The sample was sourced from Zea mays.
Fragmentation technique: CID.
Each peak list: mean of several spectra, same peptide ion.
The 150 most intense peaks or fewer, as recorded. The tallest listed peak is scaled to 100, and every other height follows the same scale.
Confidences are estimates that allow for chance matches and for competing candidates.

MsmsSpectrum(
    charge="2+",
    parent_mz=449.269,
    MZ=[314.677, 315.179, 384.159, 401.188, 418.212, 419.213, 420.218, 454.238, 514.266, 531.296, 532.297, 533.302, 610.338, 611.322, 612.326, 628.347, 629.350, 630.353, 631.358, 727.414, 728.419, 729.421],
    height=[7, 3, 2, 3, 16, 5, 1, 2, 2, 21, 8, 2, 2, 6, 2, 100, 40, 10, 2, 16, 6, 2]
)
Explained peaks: y3 +WGR at 418.212 | y4 +L at 531.296 | y5 +P at 628.347 | y5^2+ at 314.677 | y6 +V at 727.414 | y3-NH3 at 401.188 | y4-NH3 at 514.266 | y5-NH3 at 611.322 | int PLWG at 454.238 | y5^2+ isotope at 315.179 | y3 isotope at 419.213 | y3 2nd isotope at 420.218 | y4 isotope at 532.297 | y4 2nd isotope at 533.302 | y5-NH3 isotope at 612.326 | y5 isotope at 629.350 | y5 2nd isotope at 630.353 | y5 3rd isotope at 631.358 | y6 isotope at 728.419 | y6 2nd isotope at 729.421
Call: GIVPLWGR
Assignment confidence: 0.99
Calculated mass: 896.5232 Da
Backbone bonds with an ion: 4 of 7